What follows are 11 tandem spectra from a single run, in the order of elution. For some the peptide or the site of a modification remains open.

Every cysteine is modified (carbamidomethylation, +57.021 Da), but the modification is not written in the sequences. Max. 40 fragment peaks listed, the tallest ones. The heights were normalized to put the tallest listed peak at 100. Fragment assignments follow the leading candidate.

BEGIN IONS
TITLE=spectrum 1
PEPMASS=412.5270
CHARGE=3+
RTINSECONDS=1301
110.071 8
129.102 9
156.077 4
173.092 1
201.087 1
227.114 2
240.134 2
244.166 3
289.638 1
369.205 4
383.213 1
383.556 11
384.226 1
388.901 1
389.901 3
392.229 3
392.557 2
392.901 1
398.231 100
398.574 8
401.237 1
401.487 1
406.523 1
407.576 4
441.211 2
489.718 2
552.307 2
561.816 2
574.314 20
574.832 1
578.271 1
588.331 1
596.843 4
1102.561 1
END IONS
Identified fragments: {"110.071": "imm(H)", "156.077": "y1", "227.114": "y2", "240.134": "b2-H2O", "289.638": "y5^2", "406.523": "parent-H2O^3", "441.211": "y4", "489.718": "y9^2", "578.271": "y5"}
Candidate: EKAEEAHVDAH
ID confidence: 0.85
Other possibilities: nothing close
Intensity explained: 10%
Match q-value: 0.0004

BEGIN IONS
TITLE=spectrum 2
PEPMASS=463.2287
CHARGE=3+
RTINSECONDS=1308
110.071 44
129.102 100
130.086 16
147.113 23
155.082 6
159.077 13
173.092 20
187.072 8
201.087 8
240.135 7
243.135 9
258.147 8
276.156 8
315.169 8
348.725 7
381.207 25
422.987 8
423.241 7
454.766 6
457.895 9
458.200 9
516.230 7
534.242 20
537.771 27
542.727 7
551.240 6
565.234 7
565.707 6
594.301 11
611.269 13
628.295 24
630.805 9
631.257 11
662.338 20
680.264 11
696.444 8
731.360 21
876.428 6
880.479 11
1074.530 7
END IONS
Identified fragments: {"129.102": "y1-H2O", "130.086": "y1-NH3", "147.113": "y1", "173.092": "a2", "201.087": "b2", "594.301": "y12^2", "731.360": "y7"}
Candidate: AEGEAAKPEGEATK
ID confidence: 0.60
Other possibilities: nothing close

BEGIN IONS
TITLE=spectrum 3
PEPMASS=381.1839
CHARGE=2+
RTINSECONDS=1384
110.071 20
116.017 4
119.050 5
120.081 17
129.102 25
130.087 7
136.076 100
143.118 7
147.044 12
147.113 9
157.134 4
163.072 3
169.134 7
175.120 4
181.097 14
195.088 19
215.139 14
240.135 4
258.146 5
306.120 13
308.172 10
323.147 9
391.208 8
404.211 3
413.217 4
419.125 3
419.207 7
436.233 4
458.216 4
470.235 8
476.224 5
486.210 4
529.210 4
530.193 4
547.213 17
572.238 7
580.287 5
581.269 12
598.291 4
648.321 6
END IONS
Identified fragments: {"110.071": "imm(H)", "136.076": "imm(Y)", "163.072": "y2", "258.146": "y3-H2O", "308.172": "internal GHI", "323.147": "internal QGH", "413.217": "y4", "436.233": "internal QGHI", "458.216": "a4", "470.235": "y5", "486.210": "b4", "580.287": "y6-H2O", "581.269": "y6-NH3", "598.291": "y6"}
Candidate: YQGHIGS
ID confidence: 0.90
Other possibilities: nothing close
Intensity explained: 46%
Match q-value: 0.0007

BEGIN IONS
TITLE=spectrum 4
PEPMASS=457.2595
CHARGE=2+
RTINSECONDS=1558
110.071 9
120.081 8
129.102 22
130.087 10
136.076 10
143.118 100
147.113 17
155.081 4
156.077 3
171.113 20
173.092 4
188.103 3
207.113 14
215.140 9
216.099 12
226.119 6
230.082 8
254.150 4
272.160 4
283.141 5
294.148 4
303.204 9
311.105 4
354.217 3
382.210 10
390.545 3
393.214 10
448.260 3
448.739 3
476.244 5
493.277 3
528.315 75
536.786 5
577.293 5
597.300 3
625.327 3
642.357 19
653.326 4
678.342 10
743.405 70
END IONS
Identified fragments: {"129.102": "y1-H2O", "130.087": "y1-NH3", "143.118": "a2", "147.113": "y1", "171.113": "b2", "188.103": "internal TN-CO", "215.140": "internal IT", "216.099": "internal TN", "226.119": "internal PQ", "254.150": "b3-H2O", "272.160": "b3", "283.141": "internal PQG", "303.204": "y3", "382.210": "internal PQGV", "528.315": "y5", "625.327": "y6-NH3", "642.357": "y6", "743.405": "y7"}
Candidate: GITNPQGVK
ID confidence: 0.99
Other possibilities: nothing close
Intensity explained: 76%
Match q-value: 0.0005

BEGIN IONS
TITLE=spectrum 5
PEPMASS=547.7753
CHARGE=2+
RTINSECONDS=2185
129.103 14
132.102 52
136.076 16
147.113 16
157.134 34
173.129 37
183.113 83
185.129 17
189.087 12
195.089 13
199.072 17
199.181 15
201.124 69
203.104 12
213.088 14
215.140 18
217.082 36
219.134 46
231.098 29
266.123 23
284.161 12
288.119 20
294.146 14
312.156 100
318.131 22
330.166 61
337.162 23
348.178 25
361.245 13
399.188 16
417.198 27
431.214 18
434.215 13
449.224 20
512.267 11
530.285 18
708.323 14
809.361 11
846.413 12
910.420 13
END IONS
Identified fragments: {"129.103": "y1-H2O", "147.113": "y1", "157.134": "a2", "185.129": "b2", "294.146": "y2", "708.323": "y6", "809.361": "y7", "910.420": "y8"}
Candidate: ALTTGLEDM[+15.9949]K
ID confidence: 0.85
Other possibilities: nothing close
Intensity explained: 13%
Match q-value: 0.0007

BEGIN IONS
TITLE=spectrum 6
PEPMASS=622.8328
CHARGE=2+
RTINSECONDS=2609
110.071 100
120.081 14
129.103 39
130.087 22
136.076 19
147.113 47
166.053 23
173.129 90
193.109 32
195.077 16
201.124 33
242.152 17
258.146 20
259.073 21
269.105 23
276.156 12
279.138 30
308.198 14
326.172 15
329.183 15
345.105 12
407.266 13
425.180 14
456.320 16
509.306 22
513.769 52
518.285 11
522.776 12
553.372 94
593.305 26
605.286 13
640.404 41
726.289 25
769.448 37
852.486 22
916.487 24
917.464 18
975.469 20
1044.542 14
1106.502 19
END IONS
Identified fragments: {"129.103": "y1-H2O", "130.087": "y1-NH3", "147.113": "y1", "173.129": "a2", "201.124": "b2", "242.152": "internal IQ", "308.198": "internal PPL", "329.183": "b3", "407.266": "internal PPLV", "456.320": "y4", "513.769": "y9-H2O^2", "522.776": "y9^2", "553.372": "y5", "640.404": "y6", "769.448": "y7", "852.486": "y8-CH4SO", "916.487": "y8", "1044.542": "y9"}
Candidate: SIQM[+15.9949]ESPPLVK
ID confidence: 0.99
Other possibilities: nothing close
Intensity explained: 54%
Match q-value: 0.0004

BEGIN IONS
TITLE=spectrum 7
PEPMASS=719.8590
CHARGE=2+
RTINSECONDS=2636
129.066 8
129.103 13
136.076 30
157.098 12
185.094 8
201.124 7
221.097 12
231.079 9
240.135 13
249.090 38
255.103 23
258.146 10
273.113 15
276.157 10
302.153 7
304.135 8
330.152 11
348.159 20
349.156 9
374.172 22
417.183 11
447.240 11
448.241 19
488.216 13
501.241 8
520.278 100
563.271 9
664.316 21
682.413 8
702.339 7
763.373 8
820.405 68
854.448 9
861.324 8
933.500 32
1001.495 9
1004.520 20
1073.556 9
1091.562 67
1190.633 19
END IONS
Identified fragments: {"129.103": "y1-H2O", "157.098": "internal GV", "185.094": "b2-CH4SO", "201.124": "internal TV", "221.097": "a2", "231.079": "b2-H2O", "249.090": "b2", "258.146": "y2-H2O", "276.157": "y2", "330.152": "b3-H2O", "348.159": "b3", "417.183": "b4-H2O", "448.241": "y4", "488.216": "b5-H2O", "563.271": "y5", "664.316": "y6", "763.373": "y7", "820.405": "y8", "933.500": "y9", "1004.520": "y10", "1073.556": "y11-H2O", "1091.562": "y11", "1190.633": "y12"}
Candidate: M[+15.9949]TVSAIGVTDTAEK
ID confidence: 0.99
Other possibilities: nothing close
Intensity explained: 60%
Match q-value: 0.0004

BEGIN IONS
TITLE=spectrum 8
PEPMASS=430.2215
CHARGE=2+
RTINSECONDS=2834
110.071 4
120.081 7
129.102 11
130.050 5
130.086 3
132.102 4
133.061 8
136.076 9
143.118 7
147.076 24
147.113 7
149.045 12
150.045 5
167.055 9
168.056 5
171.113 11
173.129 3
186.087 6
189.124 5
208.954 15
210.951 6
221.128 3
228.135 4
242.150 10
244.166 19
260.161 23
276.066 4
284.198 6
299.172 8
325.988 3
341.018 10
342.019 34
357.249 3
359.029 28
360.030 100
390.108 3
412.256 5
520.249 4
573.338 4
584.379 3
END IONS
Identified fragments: {"129.102": "y1-H2O", "130.086": "y1-NH3", "147.113": "y1", "244.166": "y2", "276.066": "b2", "357.249": "y3", "390.108": "b3", "584.379": "y5"}
Candidate: DCNLLPK
ID confidence: 0.75
Other possibilities: nothing close

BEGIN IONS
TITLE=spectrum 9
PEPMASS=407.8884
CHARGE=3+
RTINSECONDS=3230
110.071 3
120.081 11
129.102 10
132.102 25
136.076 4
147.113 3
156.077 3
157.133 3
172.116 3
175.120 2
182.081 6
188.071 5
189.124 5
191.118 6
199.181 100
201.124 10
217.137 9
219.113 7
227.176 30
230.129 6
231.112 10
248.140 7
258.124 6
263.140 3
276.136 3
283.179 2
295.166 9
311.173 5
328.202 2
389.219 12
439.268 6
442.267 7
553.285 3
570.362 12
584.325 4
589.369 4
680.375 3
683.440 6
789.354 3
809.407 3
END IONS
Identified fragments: {"136.076": "imm(Y)", "175.120": "y1", "201.124": "a2", "680.375": "y5", "809.407": "y6"}
Candidate: DLALEKDYVR
ID confidence: 0.50
Other possibilities: nothing close

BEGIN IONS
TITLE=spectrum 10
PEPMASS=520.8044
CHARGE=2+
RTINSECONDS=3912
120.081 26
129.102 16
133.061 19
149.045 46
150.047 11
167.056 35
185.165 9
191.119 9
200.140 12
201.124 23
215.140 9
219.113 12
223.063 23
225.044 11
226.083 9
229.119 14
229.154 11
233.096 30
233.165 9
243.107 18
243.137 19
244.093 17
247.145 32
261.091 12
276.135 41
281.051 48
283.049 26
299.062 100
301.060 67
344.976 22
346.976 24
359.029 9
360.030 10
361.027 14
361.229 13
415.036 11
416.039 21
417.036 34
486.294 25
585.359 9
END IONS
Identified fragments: {"129.102": "y1-H2O", "226.083": "b2-H2O", "244.093": "b2", "486.294": "y4", "585.359": "y5"}
Candidate: NEVIVPEIK
ID confidence: 0.65
Other possibilities: nothing close

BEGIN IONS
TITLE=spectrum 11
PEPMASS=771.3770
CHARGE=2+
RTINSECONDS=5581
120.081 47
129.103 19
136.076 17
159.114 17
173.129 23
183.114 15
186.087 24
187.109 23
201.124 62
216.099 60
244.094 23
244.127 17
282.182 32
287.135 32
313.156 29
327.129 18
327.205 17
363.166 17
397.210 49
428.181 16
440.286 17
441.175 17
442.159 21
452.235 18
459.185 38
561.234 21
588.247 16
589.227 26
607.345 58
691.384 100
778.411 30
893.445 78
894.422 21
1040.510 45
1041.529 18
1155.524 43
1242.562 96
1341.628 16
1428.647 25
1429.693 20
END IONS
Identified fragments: {"120.081": "imm(F)", "129.103": "y1-H2O", "136.076": "imm(Y)", "159.114": "internal SV-CO", "173.129": "a2", "183.114": "b2-H2O", "187.109": "internal SV", "201.124": "b2", "282.182": "b3-H2O", "397.210": "y3", "607.345": "y5", "778.411": "y7", "893.445": "y8", "1040.510": "y9", "1155.524": "y10", "1242.562": "y11", "1341.628": "y12", "1428.647": "y13"}
Candidate: ISVSDFN[+0.9840]GNPIYSK
ID confidence: 0.98
Other possibilities: nothing close
Intensity explained: 54%
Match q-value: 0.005

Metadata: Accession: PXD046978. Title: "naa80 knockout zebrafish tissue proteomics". Biological source: Danio rerio. Conditions of this sample: material: gut; genotype: wild type. Digested with trypsin. Recorded with HCD fragmentation (instrument: Orbitrap Exploris 480).